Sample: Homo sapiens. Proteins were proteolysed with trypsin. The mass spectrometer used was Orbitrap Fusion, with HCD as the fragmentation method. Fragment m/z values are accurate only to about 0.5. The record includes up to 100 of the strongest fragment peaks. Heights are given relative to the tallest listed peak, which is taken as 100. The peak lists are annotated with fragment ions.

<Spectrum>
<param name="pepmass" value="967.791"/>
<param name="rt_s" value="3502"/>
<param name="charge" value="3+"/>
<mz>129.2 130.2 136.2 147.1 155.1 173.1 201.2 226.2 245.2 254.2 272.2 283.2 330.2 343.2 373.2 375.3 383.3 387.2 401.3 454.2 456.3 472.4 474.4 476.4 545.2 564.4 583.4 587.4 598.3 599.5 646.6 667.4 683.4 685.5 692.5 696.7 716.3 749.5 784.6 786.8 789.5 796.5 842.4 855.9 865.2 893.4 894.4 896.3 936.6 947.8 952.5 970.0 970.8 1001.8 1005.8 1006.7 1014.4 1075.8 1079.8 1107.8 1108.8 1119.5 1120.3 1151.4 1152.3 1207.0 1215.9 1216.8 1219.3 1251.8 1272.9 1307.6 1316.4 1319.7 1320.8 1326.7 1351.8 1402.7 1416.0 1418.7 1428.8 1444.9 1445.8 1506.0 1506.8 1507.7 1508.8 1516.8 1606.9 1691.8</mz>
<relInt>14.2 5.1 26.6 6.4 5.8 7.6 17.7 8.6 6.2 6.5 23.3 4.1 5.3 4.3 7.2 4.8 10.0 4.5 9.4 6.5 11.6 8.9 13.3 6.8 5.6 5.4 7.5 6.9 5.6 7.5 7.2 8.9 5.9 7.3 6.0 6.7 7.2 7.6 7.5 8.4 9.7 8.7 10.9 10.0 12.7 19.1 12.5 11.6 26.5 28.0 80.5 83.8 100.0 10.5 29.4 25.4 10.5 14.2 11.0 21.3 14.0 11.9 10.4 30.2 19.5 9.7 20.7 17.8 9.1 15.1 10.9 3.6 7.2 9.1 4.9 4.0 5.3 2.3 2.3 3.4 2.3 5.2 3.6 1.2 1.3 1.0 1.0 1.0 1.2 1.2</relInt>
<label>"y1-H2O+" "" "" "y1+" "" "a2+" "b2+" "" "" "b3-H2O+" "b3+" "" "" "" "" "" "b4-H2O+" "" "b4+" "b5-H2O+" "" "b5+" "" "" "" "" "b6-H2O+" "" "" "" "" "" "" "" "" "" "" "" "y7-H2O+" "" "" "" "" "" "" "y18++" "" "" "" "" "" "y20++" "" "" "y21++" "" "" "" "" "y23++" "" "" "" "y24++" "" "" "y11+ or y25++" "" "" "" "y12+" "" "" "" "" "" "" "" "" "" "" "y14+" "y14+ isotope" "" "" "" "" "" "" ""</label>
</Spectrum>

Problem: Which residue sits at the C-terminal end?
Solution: Residue: lysine (K).

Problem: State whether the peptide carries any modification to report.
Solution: Yes (oxidation on M9).

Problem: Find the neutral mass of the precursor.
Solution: A neutral mass of 2900.351 Da follows from (m/z − 1.00728) × 3.

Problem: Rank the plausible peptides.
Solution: EAAEAESGM(+15.99)APGGPGEGDGSLVNASRDLLK
Confidence: very strong, 99%